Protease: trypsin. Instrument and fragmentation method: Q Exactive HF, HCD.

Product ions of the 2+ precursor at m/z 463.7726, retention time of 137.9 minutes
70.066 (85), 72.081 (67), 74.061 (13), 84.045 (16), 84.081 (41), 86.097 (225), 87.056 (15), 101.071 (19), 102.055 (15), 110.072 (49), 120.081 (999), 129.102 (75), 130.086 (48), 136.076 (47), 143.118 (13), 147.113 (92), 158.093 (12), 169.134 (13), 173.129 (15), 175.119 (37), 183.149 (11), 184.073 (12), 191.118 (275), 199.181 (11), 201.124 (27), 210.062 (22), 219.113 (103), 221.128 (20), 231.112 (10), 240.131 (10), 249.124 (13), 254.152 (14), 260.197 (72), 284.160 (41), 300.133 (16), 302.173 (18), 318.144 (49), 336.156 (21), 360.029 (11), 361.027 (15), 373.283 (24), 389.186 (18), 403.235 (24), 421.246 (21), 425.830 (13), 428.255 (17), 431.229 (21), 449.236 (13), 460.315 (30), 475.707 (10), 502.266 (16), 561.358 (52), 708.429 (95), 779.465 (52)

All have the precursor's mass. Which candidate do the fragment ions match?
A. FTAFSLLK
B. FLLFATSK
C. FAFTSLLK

Answer: C

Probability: 0.99
What each peak is: 120.081 = imm. F, 191.118 = a2, 86.097 = imm. L/I, 219.113 = b2, 708.429 = y6, 147.113 = y1, 129.102 = y1-18, 260.197 = y2, 561.358 = y5, 779.465 = y7, 318.144 = int(FTS-18), 130.086 = y1-17, 84.081 = imm. K-17, 284.160 = int(TSL-18), 460.315 = y4, 201.124 = int(SL), 373.283 = y3, 336.156 = int(FTS), 221.128 = int(FT-28), 302.173 = int(TSL), 173.129 = int(SL-28), 249.124 = int(FT), 74.061 = imm. T, 231.112 = int(FT-18)